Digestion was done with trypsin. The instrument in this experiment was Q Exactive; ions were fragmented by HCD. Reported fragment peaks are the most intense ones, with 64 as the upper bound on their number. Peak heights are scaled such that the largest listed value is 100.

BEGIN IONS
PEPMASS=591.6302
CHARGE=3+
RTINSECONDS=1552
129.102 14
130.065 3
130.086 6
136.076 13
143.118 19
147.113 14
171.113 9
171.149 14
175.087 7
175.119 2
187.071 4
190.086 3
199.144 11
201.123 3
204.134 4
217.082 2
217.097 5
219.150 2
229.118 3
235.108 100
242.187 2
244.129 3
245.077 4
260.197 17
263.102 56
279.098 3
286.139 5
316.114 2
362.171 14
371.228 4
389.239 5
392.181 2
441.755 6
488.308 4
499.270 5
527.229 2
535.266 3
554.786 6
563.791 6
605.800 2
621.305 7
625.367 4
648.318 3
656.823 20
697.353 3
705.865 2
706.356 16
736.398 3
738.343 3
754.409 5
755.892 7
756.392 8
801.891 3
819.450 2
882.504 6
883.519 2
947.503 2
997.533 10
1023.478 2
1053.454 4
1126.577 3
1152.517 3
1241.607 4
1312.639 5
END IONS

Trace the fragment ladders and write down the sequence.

With m/z 591.6302 and charge 3+, the precursor has a neutral mass of 1771.869 Da.

y ladder from the C-terminus, baseline water + proton = 19.018:
y1 147.113: +128.095 = K
y2 260.197: +113.084 = L/I
y3 389.239: +129.042 = E
y4 488.308: +99.069 = V
y5 625.367: +137.059 = H
y6 754.409: +129.042 = E
y7 882.504: +128.095 = K
y8 997.533: +115.029 = a mass that would fit D
y9 1126.577: +129.044 = E
y10 1241.607: +115.030 = D
y11 1312.639: +71.032 = A
From: last y ion; to: whole peptide (MH+); difference: 460.24 = an unassigned stretch

b ions in order from the N-terminus, measured from a proton (1.007):
b2 263.102: +262.095 = a gap that could be D + F, or M + M
b3 362.171: +99.069 = V

b 362.171 plus y 1312.639 differs from the neutral mass plus two protons by 99.07 = V

These steps get as far as [262.095 Da]VVADE[115.029 Da]KEHVELK, leaving the gaps open. L is written for L/I.

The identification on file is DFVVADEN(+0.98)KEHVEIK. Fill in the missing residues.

262.095: DF, 262.095 by calculation
115.029: N(+0.98), 115.027 by calculation
The whole peptide comes to 1771.863 Da, against 1771.869 measured.

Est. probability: 99%
Explained peaks: y1-H2O at 129.10, y1-NH3 at 130.09, int. VA-CO at 143.12, y1 at 147.11, int. VA at 171.11, int. VV-CO at 171.15, int. AD at 187.07, int. VV at 199.14, int. VE-CO at 201.12, int. DE-CO at 217.08, int. VE at 229.12, a2 at 235.11, y2-H2O at 242.19, int. N(+0.98)K at 244.13, int. DE at 245.08, y2 at 260.20, b2 at 263.10, int. VAD at 286.14, int. ADE at 316.11, b3 at 362.17, y3-H2O at 371.23, y3 at 389.24, y7++ at 441.76, y4 at 488.31, y8++ at 499.27, y9-H2O++ at 554.79, y9++ at 563.79, y10++ at 621.31, y5 at 625.37, y11++ at 656.82, y12-H2O++ at 697.35, y12++ at 706.36, y6-H2O at 736.40, y6 at 754.41, y13++ at 755.89, y13++ isotope at 756.39, y7 at 882.50, y8 at 997.53, y9 at 1126.58, y10 at 1241.61, y11 at 1312.64